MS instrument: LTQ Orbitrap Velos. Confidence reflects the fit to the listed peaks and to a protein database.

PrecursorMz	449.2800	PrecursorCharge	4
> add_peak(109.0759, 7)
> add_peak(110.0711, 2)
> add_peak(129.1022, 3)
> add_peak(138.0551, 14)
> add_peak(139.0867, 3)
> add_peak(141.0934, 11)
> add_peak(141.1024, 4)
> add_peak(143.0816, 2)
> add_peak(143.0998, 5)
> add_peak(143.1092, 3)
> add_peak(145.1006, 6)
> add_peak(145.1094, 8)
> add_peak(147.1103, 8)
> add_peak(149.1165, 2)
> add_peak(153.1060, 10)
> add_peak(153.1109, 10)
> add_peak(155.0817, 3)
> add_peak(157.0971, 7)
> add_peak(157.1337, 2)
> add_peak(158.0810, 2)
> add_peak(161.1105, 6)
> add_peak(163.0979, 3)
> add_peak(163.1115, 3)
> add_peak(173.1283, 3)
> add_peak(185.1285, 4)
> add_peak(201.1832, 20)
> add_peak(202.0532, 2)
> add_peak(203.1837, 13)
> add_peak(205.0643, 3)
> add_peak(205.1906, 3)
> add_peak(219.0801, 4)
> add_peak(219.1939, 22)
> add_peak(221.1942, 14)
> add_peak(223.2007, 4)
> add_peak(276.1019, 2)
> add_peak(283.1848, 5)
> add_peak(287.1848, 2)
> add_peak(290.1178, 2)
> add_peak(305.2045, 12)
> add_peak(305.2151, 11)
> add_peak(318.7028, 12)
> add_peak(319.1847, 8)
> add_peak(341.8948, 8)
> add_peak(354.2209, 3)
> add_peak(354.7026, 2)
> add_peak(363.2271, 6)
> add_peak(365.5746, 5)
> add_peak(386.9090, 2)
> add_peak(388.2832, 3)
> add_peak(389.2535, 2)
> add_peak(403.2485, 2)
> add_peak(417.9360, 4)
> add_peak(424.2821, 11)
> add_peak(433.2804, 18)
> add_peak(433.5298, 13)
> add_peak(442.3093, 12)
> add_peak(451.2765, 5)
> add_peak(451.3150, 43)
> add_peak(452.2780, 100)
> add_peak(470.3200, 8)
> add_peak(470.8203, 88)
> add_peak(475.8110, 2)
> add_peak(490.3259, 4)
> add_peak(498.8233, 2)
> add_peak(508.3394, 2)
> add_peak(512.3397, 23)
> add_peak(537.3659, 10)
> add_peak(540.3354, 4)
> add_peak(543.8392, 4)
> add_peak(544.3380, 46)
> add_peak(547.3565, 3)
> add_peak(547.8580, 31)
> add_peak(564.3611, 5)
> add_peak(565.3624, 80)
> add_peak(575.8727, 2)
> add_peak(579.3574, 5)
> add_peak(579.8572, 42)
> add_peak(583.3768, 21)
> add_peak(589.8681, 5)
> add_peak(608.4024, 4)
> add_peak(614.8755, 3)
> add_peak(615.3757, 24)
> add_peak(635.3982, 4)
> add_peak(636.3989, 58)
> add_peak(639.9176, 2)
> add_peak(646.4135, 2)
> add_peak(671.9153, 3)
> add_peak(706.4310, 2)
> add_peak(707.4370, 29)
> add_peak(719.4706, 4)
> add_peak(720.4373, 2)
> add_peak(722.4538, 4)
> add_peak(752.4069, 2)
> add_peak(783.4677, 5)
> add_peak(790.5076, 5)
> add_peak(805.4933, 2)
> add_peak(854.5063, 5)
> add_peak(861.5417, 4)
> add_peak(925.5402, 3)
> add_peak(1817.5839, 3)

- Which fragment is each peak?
  143.0816 AA internal, 157.1337 LA-CO internal, 185.1285 LA internal, 205.0643 M(+15.99)G internal, 219.0801 AM(+15.99) internal, 276.1019 AM(+15.99)G internal, 290.1178 AAM(+15.99) internal, 305.2151 tag ion, 363.2271 y4+++, 386.9090 y5+++, 424.2821 a1, 433.2804 precursor-CH4SO++++, 433.5298 precursor-CH4SO++++ 13C, 442.3093 y2++, 451.3150 y1, 452.2780 b1, 470.8203 y3++, 490.3259 GK(+304.21) internal, 512.3397 y4-CH4SO++, 537.3659 a2, 544.3380 y4++, 547.3565 b2-H2O, 547.8580 y5-CH4SO++, 565.3624 b2, 579.8572 y5++, 583.3768 y6-CH4SO++, 608.4024 a3, 615.3757 y6++, 636.3989 b3, 639.9176 y7-CH4SO++, 671.9153 y7++, 707.4370 b4

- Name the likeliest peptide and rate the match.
  1. (+304.21)-FLAAM(+15.99)GK(+304.21)K(+304.21) - 0.99